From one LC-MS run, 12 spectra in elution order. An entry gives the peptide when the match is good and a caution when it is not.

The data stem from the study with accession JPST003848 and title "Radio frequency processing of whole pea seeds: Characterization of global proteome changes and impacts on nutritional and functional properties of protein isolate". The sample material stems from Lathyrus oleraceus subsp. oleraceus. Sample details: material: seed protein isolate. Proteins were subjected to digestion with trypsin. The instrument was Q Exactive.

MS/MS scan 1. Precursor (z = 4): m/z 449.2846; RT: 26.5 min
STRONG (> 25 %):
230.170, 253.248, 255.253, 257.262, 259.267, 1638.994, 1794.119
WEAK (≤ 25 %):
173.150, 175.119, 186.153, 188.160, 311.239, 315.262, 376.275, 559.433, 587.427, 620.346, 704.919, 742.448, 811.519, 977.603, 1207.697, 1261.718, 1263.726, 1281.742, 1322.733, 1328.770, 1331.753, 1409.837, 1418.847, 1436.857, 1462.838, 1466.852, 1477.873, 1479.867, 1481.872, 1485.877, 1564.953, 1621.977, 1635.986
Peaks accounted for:
376.275,y1+
620.346,y3+
977.603,y4+
1207.697,y6+
587.427,b1+
1418.847,b6+
559.433,a1+
1794.119,p+
230.170,whole tag
Peptide: (+229.16)-K(+229.16)TEK(+229.16)EDK(+229.16) [likely]

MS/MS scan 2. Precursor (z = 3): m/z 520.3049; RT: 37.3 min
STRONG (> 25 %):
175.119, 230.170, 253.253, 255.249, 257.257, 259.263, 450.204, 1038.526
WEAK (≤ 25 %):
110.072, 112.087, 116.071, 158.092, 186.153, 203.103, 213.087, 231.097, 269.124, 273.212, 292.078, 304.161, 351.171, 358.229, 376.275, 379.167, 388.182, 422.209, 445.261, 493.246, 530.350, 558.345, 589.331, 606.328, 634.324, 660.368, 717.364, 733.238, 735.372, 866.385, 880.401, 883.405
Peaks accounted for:
376.275,y1+
358.229,b1+
445.261,b2+
558.345,b3+
530.350,a3+
110.072,imm. H
230.170,whole tag
Peptide: (+229.16)-QSLHPDYIK(+229.16) [unlikely]

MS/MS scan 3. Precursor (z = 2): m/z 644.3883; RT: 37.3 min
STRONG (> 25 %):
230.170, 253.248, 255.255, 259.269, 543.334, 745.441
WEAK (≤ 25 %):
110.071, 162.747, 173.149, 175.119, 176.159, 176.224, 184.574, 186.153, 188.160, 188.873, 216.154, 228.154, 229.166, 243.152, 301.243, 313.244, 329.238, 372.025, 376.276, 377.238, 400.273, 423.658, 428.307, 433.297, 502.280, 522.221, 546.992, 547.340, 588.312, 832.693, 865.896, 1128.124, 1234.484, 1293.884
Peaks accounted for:
376.276,y1+
433.297,y2+
547.340,y3+
745.441,y5+
329.238,b1+
428.307,b2+
543.334,b3+
301.243,a1+
230.170,whole tag
Peptide: (+229.16)-VVDPTNGK(+229.16) [likely]

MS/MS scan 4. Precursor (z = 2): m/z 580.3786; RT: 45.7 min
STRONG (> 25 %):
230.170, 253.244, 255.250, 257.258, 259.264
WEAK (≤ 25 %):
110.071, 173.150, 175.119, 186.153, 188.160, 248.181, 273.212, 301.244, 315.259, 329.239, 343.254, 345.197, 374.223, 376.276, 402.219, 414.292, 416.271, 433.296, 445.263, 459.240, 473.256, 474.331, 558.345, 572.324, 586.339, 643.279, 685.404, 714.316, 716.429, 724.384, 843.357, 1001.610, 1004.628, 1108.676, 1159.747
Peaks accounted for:
376.276,y1+
433.296,y2+
343.254,b1+
414.292,b2+
416.271,y2-NH3+
315.259,a1+
1159.747,p+
230.170,whole tag
Peptide: (+229.16)-LALEAGK(+229.16) [possible]

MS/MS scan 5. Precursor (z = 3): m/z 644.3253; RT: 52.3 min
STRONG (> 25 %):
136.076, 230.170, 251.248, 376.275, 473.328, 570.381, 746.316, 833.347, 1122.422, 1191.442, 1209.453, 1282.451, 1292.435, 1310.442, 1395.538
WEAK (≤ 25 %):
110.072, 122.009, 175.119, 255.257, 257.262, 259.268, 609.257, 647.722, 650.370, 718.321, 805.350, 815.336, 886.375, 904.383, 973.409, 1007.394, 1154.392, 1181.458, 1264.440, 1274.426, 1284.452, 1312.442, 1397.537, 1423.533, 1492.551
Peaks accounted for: -
Peptide: unassigned

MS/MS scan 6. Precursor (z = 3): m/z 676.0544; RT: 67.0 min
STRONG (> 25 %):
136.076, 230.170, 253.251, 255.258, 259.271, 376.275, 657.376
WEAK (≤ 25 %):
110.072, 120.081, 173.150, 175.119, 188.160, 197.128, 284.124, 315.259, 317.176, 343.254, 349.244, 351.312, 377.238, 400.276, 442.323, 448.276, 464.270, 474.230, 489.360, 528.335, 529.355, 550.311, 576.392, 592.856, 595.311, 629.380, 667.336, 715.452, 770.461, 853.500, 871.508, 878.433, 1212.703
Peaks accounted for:
376.275,y1+
489.360,y2+
576.392,y3+
343.254,b1+
400.276,b2+
528.335,b3+
657.376,b4+
770.461,b5+
871.508,b6+
853.500,b6-H2O+
315.259,a1+
629.380,a4+
136.076,imm. Y
230.170,whole tag
Peptide: (+229.16)-LGQEITISTDYSLK(+229.16) [confident]
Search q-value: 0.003; Source protein: Pyruvate kinase (KIW84_073431, A0A9D4VQ02); Protein positions: 95-108; Order not shown by the fragments: I7-Y11

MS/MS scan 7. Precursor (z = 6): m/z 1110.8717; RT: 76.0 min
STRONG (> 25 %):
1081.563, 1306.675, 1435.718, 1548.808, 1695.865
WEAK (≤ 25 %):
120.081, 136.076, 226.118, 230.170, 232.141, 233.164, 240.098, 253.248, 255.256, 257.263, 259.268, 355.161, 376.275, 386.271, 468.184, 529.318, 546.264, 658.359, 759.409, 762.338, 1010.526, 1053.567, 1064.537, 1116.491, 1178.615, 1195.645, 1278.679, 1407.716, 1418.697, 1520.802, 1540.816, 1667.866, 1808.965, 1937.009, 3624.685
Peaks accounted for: -
Peptide: unidentified

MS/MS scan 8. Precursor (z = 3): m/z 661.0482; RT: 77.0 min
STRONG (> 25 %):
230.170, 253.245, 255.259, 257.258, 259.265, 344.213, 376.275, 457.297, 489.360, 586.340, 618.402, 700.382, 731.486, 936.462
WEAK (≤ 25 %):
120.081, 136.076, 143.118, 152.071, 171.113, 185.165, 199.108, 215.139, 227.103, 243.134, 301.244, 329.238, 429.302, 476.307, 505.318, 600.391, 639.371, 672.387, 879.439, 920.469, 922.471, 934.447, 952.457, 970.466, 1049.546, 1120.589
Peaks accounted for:
376.275,y1+
489.360,y2+
618.402,y3+
329.238,b1+
457.297,b2+
600.391,y3-H2O+
301.244,a1+
429.302,a2+
136.076,imm. Y
230.170,whole tag
Peptide: (+229.16)-VQGRDYSATRELK(+229.16) [possible]

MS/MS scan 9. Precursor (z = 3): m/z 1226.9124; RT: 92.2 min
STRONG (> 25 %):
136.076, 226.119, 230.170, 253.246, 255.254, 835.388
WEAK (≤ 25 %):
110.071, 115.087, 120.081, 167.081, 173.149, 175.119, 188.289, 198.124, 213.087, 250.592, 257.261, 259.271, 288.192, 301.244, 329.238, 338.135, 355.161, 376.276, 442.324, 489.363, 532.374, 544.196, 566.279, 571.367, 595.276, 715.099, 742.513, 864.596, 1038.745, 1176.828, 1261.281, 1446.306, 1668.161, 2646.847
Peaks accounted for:
175.119,y1+
532.374,y2+
742.513,y4+
329.238,b1+
442.324,b2+
571.367,b3+
835.388,b5+
301.244,a1+
355.161,internal PQE
120.081,imm. F
136.076,imm. Y
230.170,whole tag
Peptide: [+229.1629]-VIEC[+45.9877]DPQEYC[+45.9877]VVAPDTEIFC[+45.9877]EGEPIK[+229.1629]R [probable]
Source protein: Cell division control protein 48 E (KIW84_061976, A0A9D5A326); Protein positions: 170-196

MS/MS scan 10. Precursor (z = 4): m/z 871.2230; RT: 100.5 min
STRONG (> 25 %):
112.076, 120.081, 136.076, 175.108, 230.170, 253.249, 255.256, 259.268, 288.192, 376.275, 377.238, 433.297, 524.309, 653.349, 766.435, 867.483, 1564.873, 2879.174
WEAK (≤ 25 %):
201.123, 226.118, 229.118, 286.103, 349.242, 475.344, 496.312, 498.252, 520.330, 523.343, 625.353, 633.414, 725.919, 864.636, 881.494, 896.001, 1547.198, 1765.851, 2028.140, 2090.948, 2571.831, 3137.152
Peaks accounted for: -
Peptide: no confident match

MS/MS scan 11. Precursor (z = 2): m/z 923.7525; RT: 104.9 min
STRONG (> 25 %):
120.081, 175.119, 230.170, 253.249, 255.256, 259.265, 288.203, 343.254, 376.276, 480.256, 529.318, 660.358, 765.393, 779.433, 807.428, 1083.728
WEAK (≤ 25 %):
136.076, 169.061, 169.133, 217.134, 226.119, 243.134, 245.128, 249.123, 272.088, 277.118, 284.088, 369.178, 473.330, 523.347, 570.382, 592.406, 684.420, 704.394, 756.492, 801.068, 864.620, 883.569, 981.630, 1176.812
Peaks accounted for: -
Peptide: no reliable match

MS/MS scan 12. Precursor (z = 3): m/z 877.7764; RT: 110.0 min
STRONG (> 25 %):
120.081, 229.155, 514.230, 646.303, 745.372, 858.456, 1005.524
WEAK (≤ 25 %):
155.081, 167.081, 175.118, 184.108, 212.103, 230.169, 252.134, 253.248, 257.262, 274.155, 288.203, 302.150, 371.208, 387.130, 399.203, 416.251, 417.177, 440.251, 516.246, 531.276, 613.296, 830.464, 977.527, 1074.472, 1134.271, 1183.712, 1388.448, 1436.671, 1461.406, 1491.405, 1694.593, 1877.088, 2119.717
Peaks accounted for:
229.155,y2+
440.251,y4+
416.251,b1+
531.276,b2+
646.303,b3+
745.372,b4+
858.456,b5+
1005.524,b6+
830.464,a5+
977.527,a6+
155.081,internal PG
184.108,internal PN-CO
212.103,internal PN
252.134,internal PPG
302.150,internal PGF
399.203,internal PPGF
417.177,internal PGFD
514.230,internal PPGFD
516.246,internal PGFDV
613.296,internal PPGFDV
120.081,imm. F
230.169,whole tag
Peptide: (+229.16)-WDDVIFIPPGFDVSSATDPNPL [probable]
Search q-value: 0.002; Source protein: Protein TIC 22-like, chloroplastic (KIW84_071927, A0A9D4VM10); Protein positions: 252-273; Order not shown by the fragments: I7-D18, P19-N20, P21-L22